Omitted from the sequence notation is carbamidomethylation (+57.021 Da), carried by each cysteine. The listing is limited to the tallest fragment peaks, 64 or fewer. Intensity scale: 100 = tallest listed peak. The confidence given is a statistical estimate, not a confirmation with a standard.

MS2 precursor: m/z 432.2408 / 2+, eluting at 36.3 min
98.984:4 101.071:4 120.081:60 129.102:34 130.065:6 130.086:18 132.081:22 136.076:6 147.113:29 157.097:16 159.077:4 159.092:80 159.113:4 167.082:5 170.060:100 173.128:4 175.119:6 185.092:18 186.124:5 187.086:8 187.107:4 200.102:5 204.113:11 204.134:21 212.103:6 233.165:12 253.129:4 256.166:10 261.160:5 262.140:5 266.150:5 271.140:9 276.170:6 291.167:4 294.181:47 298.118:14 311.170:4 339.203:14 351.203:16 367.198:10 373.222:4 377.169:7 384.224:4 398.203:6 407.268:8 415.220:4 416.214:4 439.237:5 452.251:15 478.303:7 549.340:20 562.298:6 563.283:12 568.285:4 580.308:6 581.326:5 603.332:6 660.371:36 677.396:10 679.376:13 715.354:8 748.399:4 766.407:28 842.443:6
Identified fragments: [(147.113, "y1 +K"), (294.181, "y2 +F"), (407.268, "y3 +I"), (478.303, "y4 +A"), (549.340, "y5 +A"), (677.396, "y6 +Q"), (339.203, "y6^2+"), (129.102, "y1-H2O"), (130.086, "y1-NH3"), (276.170, "y2-H2O"), (660.371, "y6-NH3"), (298.118, "b2-NH3"), (256.166, "internal-AAI"), (271.140, "internal-QAA"), (384.224, "internal-QAAI"), (101.071, "imm. Q"), (120.081, "imm. F"), (159.092, "imm. W")]
Interpretation: WQAAIFK
Posterior probability: 99%
PTMs: none | Molecular formula: C43H62N10O9 | Precursor mass error: -3.6 ppm | Intensity explained: 47% | Bonds covered: 6 of 6 | Organism: Saccharomyces cerevisiae | Precursor neutral mass: 862.467 Da | Stretches of unproven order: none

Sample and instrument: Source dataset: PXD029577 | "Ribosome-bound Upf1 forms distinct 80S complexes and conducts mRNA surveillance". Material from Saccharomyces cerevisiae was analysed. Sample details: method: Orbitrap Fusion Lumos, C-terminal FLAG tag dataset. Proteolytic enzyme: trypsin.